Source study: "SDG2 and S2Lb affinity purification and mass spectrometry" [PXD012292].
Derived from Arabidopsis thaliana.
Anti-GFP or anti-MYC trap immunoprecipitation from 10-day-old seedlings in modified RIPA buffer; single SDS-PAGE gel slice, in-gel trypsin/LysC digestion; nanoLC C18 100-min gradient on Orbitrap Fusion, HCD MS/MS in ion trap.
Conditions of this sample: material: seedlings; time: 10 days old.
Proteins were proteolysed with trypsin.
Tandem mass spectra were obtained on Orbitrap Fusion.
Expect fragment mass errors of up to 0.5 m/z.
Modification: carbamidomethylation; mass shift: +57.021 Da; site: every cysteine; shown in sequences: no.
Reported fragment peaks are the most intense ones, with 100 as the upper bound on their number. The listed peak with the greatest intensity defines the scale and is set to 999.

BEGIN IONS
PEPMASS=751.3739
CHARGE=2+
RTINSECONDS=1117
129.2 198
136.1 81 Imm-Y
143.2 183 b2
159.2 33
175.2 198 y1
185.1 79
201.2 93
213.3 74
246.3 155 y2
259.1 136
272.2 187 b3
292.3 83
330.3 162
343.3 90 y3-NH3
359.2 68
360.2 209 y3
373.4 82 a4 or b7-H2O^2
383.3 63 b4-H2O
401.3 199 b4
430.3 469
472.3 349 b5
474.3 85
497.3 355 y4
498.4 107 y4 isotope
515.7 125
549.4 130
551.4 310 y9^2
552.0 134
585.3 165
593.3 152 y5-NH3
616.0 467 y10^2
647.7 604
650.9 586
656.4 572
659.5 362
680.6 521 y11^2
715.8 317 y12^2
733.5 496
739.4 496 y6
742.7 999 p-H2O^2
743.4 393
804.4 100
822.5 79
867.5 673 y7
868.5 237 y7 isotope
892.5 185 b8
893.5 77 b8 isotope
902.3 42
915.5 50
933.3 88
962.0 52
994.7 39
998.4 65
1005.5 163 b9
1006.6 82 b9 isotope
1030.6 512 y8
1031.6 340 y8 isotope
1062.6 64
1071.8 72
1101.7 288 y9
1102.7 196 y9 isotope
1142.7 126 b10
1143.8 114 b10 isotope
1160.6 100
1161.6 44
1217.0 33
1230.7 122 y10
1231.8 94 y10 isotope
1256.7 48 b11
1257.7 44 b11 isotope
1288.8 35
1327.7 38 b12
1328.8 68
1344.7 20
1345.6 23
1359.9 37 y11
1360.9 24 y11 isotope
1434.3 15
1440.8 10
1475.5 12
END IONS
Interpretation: AAEEAYKELHNAR 99%
Modified residues: none | Matched intensity: 60% | Cleavages seen: 12 of 12 | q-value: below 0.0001 | Observed mass: 1500.733 Da